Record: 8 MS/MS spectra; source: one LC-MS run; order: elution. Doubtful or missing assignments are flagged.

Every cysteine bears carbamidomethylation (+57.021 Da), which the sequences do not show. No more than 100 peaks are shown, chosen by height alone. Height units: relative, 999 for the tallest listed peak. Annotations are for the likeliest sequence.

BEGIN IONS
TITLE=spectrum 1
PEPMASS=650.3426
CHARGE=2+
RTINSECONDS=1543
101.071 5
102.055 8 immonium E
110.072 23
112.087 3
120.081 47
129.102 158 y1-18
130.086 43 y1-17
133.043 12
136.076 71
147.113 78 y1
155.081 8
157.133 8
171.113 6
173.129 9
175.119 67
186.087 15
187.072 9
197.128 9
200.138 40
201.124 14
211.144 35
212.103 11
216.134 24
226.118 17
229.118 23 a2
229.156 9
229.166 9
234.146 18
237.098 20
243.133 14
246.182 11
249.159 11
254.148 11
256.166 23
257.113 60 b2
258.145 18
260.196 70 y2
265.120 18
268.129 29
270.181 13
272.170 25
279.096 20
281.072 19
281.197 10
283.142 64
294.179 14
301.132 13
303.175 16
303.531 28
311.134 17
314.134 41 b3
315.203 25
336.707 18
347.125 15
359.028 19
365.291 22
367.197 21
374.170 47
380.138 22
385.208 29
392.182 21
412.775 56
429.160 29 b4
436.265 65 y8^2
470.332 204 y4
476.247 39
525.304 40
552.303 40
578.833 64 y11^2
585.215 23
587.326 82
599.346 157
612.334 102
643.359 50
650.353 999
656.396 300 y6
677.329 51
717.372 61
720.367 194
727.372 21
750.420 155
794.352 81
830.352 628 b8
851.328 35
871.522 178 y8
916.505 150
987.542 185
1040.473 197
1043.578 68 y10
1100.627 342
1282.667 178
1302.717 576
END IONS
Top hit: (+27.99)-DLGDSKGEPLLK
Est. probability: 0.85
Next best: anything else (0.15)
Modifications: formylation on the N-terminus
Molecular formula: C56H94N14O21
Explained intensity: 29%

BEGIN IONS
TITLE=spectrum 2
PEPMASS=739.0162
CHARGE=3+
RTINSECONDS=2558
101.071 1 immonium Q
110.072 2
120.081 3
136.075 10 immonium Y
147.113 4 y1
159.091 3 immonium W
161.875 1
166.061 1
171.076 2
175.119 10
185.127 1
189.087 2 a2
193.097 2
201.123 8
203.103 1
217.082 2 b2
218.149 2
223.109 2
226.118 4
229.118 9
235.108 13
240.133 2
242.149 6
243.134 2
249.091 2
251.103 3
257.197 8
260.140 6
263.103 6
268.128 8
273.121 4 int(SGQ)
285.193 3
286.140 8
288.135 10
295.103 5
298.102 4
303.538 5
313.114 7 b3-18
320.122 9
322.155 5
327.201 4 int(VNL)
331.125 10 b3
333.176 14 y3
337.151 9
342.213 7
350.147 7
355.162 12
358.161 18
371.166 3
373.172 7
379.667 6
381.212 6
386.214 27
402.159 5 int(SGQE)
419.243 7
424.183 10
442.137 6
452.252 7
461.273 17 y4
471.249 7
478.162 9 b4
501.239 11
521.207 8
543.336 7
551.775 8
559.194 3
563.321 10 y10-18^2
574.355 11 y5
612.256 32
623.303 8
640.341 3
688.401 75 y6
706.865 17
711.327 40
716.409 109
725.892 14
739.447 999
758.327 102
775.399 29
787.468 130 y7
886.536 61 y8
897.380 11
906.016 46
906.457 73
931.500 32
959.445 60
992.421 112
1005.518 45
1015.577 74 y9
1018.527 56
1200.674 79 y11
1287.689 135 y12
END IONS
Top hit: (+27.99)-STNM(+15.99)TWYSGQEVVNLKGEK
Est. probability: 0.65
Next best: anything else (0.35)

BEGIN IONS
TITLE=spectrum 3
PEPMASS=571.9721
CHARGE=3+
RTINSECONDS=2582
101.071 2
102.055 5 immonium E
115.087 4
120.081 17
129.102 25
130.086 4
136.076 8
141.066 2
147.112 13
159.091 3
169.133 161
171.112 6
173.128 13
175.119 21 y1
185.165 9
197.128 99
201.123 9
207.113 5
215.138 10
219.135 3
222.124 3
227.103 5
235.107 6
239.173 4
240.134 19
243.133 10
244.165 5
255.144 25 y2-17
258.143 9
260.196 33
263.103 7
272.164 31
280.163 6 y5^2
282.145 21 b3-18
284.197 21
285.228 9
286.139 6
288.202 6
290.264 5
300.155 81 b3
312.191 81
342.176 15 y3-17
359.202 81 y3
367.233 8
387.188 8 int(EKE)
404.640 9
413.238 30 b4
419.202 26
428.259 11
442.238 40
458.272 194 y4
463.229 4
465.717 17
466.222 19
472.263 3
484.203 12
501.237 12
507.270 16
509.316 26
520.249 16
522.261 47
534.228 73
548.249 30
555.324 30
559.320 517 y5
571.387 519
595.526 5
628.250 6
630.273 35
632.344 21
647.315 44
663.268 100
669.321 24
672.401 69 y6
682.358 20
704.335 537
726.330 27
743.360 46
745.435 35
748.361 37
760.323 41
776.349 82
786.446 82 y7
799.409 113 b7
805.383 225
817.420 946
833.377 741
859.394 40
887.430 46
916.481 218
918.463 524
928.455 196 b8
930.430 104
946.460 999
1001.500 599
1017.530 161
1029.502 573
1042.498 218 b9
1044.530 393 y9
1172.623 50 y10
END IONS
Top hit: (+27.99)-GTLLEKEENITVSPR
Est. probability: 0.75
Next best: anything else (0.25)

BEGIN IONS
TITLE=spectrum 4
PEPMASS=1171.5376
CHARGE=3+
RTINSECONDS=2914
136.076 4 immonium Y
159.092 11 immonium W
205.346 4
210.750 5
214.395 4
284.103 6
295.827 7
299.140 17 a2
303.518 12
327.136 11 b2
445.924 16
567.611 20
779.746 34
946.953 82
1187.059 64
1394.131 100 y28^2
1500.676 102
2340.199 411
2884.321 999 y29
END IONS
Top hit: YYWNPTTNVTTYDRPGGAAAAPAPASGGDYYSR via the M+2 peak
Est. probability: 0.50
Next best: YYWN(+0.98)PTTNVTTYDRPGGAAAAPAPASGGDYYSR via the M+1 peak (0.05); anything else (0.45)
A deamidated peptide is hard to tell from a heavier isotope of the unmodified one.

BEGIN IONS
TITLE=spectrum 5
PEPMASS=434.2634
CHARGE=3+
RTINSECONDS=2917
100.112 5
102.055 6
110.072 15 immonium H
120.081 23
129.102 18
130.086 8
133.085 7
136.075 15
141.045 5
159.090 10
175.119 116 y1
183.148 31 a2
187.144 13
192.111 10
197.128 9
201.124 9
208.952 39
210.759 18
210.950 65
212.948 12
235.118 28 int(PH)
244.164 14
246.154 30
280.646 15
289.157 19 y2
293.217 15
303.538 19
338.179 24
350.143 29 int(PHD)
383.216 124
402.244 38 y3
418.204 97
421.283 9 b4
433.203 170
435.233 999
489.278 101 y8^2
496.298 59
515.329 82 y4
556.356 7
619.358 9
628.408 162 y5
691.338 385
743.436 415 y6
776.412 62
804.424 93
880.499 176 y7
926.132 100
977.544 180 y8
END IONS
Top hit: IPLPHDLLLNR
Est. probability: 0.99
Modifications: none
Molecular formula: C60H101N17O15
Explained intensity: 36%
Cleavage: one end was not made by the enzyme

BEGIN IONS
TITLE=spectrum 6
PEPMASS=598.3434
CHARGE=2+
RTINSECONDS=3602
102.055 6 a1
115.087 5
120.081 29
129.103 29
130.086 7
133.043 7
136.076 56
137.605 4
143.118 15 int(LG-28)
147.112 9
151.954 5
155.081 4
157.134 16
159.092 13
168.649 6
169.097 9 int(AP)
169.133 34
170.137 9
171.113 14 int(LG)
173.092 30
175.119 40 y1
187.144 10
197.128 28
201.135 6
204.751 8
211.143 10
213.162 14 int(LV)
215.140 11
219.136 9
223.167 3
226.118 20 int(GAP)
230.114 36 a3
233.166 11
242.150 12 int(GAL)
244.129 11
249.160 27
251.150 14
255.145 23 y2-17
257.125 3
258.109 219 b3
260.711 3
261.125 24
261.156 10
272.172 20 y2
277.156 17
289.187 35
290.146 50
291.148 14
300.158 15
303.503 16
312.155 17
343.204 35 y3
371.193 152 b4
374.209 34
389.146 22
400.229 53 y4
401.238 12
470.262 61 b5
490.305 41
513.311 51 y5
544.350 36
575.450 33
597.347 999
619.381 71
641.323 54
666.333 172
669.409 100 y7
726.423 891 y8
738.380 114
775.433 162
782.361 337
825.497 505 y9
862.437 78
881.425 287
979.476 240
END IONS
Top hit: (+27.99)-TGALVGGVLGAPR
Est. probability: 0.85
Next best: anything else (0.15)
Modifications: formylation on the N-terminus
Molecular formula: C52H90N16O16
Explained intensity: 41%

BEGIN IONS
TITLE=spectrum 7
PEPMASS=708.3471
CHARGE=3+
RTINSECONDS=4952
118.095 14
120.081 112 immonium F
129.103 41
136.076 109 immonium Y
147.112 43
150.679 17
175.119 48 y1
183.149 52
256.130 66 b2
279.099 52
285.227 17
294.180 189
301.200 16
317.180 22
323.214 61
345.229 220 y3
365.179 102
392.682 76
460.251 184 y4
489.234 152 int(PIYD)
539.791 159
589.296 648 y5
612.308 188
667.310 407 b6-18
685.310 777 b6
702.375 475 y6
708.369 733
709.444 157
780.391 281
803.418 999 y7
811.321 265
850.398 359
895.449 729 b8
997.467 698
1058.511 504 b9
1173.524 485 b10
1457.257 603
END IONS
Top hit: (+27.99)-VQGDKEPIYDFTLEDLGR
Est. probability: 0.90
Modifications: formylation on the N-terminus
Molecular formula: C94H143N23O33
Explained intensity: 59%

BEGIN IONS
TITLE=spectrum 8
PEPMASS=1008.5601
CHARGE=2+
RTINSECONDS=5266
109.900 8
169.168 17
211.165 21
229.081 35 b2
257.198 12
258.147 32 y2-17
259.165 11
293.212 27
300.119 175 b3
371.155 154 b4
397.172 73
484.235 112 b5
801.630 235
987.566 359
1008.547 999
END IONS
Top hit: (+27.99)-EAAALGLFTRPLTTASIQK
Est. probability: 0.40
Next best: anything else (0.60)

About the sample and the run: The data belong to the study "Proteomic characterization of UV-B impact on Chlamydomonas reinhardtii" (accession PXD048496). Sampled organism(s): Chlamydomonas reinhardtii. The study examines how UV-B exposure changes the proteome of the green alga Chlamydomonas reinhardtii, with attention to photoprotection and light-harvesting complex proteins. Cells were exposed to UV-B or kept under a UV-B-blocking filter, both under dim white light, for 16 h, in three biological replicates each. Experimental condition: material: cells, membrane-enriched pellet; treatment: control (UV-B blocked); time: 16 h; medium: High Salt Medium. The protease here was trypsin. Recorded on Q Exactive HF.